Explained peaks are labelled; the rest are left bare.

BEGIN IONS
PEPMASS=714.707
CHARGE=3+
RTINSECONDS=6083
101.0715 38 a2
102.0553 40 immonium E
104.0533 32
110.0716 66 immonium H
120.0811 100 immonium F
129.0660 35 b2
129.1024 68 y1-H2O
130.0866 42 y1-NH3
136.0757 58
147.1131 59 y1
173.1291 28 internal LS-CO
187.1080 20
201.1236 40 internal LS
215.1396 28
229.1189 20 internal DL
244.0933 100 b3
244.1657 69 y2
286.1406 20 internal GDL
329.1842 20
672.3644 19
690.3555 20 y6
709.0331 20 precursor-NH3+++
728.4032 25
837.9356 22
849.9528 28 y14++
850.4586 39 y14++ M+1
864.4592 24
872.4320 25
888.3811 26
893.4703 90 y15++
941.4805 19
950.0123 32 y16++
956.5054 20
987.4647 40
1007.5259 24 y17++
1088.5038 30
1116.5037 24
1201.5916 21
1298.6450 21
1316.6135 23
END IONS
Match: AGDLSNELVRHFLIECTPK (90%)
Elemental formula: C94H152N26O29S; Intensity explained: 66%; Bond coverage: 7 of 18; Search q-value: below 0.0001; Source protein: Tensin-3 (Tns3, Q5SSZ5); Protein positions: 1221-1239; Species: Mus musculus; Observed mass: 2141.099 Da; Residues whose order the peaks leave open: A1-G2, N6-L13, I14-T17

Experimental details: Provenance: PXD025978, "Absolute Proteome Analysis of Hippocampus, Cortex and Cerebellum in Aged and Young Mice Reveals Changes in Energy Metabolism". The sample material stems from Mus musculus. The sample: strain: C57BL/10J; extract: SDS lysate, MED FASP LysC and trypsin digest. The proteins were cleaved with trypsin. Instrument: Q Exactive HF, HCD.